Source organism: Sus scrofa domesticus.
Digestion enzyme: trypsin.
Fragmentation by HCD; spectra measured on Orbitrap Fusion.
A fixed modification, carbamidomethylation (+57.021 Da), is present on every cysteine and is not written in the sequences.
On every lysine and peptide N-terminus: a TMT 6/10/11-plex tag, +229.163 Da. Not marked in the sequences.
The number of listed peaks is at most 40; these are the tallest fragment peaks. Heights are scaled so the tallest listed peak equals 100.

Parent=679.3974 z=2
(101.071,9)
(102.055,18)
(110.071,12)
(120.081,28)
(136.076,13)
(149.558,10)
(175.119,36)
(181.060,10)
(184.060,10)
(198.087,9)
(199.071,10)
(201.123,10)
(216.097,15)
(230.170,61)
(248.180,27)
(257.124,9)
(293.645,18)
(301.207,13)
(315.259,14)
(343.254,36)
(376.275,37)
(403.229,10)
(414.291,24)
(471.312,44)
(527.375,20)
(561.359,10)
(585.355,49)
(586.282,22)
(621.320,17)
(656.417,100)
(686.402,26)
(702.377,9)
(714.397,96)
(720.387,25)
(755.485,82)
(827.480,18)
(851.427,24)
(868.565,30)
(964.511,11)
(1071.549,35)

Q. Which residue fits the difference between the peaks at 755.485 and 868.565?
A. The separation is 113.080, consistent with leucine or isoleucine (L/I) at residue mass 113.084.

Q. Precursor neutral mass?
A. Using (m/z − 1.00728) × 2, the mass is 1356.780 Da.

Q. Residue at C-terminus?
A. Residue: alanine (A).

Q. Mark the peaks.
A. 101.071 = immonium Q; 102.055 = immonium E; 230.170 = cleaved tag; 257.124 = y3-H2O; 301.207 = b1; 414.291 = b2; 527.375 = b3; 586.282 = y6-NH3; 656.417 = b4; 702.377 = y7; 755.485 = b5; 868.565 = b6

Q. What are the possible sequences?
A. {"AILEVLQSQGA": 0.99}

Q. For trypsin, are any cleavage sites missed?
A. There are none.

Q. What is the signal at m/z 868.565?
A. It is b6 at m/z 868.565: the first 6 residues (AILEVL), charge 1+.

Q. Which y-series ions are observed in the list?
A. y7.

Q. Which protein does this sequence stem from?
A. Triokinase/FMN cyclase (TKFC, F1RKQ4), residues 569 to 579 (other genes whose proteins hold it: 23).